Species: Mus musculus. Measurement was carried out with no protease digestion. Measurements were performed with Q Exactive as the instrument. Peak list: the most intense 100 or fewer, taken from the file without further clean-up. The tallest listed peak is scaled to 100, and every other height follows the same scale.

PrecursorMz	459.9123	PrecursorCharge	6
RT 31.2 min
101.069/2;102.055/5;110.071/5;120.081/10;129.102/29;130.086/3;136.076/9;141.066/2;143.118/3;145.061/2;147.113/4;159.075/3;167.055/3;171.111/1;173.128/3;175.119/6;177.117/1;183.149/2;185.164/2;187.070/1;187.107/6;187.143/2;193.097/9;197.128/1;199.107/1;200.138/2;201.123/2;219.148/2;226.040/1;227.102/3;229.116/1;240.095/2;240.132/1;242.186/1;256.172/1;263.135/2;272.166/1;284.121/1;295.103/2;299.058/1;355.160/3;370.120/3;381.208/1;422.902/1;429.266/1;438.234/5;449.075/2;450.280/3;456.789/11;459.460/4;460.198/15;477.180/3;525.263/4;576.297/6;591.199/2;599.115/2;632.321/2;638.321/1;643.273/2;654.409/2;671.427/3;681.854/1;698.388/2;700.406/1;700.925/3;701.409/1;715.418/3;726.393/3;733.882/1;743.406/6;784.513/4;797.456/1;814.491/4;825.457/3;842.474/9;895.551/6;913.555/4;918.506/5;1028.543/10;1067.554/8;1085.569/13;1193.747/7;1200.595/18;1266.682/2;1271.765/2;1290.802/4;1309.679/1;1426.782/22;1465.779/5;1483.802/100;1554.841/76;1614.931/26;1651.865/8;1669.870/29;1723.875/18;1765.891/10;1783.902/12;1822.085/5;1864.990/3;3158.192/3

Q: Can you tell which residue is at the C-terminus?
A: R (arginine).

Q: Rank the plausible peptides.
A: KKTTHFVEGGDAGNREDQINRLIR
Confidence: 0.99
Other contenders: none close

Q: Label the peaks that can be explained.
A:
101.069 → Imm-Q
102.055 → Imm-E
110.071 → Imm-H
120.081 → Imm-F
129.102 → b2(2+)
159.075 → int. EG-CO
171.111 → b3-NH3(2+)
175.119 → y1
187.070 → int. EG
201.123 → int. VE-CO
229.116 → int. VE
456.789 → y7(2+)
576.297 → y15(3+)
638.321 → y17(3+)
654.409 → y5-NH3
671.427 → y5
715.418 → a6
726.393 → b6-NH3
733.882 → y12-NH3(2+)
743.406 → b6
784.513 → y6
814.491 → a7
825.457 → b7-NH3
842.474 → b7
895.551 → y7-NH3
1028.543 → b9
1067.554 → b10-H2O
1085.569 → b10
1200.595 → b11
1426.782 → y11
1465.779 → y12-H2O
1483.802 → y12
1554.841 → y13
1651.865 → y14-H2O
1669.870 → y14
1765.891 → y16-H2O
1783.902 → y16

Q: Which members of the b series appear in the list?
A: b2, b6, b7, b9, b10 and b11.

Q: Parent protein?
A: Large ribosomal subunit protein uL30 (Rpl7, P14148), residues 244 to 267.

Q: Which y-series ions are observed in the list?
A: y1, y5, y6, y7, y11, y12, y13, y14, y15, y16 and y17.

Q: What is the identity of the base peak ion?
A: Identity of m/z 1483.802: y12 - the last 12 residues (GNREDQINRLIR), charge 1+.